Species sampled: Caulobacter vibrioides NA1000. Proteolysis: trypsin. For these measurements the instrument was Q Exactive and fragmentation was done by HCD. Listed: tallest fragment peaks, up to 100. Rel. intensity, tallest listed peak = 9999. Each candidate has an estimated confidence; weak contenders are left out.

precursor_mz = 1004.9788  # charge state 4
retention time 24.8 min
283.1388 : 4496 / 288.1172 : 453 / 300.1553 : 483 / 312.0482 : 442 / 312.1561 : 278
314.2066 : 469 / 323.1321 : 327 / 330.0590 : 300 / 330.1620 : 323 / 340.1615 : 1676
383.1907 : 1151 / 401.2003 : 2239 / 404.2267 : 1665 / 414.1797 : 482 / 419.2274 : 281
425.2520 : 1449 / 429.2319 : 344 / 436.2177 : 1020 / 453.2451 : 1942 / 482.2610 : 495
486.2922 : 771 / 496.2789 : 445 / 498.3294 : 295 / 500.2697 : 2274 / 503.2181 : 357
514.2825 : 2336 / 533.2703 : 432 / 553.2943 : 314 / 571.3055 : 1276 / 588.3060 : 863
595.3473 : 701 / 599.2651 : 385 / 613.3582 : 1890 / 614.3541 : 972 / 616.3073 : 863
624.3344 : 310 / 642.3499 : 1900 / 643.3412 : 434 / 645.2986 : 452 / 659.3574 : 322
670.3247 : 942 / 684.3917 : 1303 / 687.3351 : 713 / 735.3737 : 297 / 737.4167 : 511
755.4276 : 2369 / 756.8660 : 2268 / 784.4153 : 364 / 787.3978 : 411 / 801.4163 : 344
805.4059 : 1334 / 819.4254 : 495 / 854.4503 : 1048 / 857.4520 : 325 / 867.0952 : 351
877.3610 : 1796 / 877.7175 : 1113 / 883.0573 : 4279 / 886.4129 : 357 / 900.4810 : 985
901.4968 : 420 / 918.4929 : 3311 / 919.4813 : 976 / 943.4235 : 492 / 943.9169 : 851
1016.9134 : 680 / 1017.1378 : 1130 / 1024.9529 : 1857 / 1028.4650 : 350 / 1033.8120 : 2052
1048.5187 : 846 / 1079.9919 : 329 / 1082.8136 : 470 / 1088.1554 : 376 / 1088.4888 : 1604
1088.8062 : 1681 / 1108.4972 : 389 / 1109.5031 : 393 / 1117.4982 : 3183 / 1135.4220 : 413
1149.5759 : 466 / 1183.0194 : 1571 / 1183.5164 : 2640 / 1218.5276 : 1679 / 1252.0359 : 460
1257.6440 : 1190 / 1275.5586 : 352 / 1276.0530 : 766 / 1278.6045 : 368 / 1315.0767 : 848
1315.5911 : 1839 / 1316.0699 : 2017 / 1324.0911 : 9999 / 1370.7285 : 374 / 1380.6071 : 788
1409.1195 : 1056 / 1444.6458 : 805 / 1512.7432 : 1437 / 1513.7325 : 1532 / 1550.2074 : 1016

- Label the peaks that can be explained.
  283.1388 internal PNA, 288.1172 internal ADT, 300.1553 b3, 314.2066 internal TLV, 340.1615 internal PNAG, 383.1907 b4-H2O, 401.2003 b4, 404.2267 y3, 414.1797 internal PNAM, 429.2319 internal DTLV, 453.2451 internal PNAGL, 486.2922 a5, 496.2789 b5-H2O, 514.2825 b5, 533.2703 y4, 595.3473 b6-H2O, 613.3582 b6, 670.3247 y5, 684.3917 b7, 737.4167 b8-H2O, 755.4276 b8, 756.8660 y13++, 854.4503 y7, 883.0573 y23+++, 900.4810 b9-H2O, 918.4929 b9, 943.4235 y16++, 943.9169 y16++ M+1, 1024.9529 y17++, 1033.8120 y28+++, 1048.5187 y9, 1079.9919 y18-H2O++, 1088.1554 y29+++, 1108.4972 y19-H2O++, 1117.4982 y19++, 1149.5759 y10, 1183.0194 y20++, 1183.5164 y20++ M+1, 1218.5276 y21++, 1257.6440 b13, 1275.5586 y22++, 1276.0530 y22++ M+1, 1278.6045 y11, 1315.0767 y23-H2O++, 1315.5911 y23-NH3++, 1324.0911 y23++, 1370.7285 b14, 1380.6071 y24++, 1409.1195 y25++, 1444.6458 y26++, 1512.7432 y13, 1550.2074 y28++

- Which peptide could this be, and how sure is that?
  IADTLVAAYPNAGLPNAMGQYDEEPHETGHALHEWAK, probability 0.99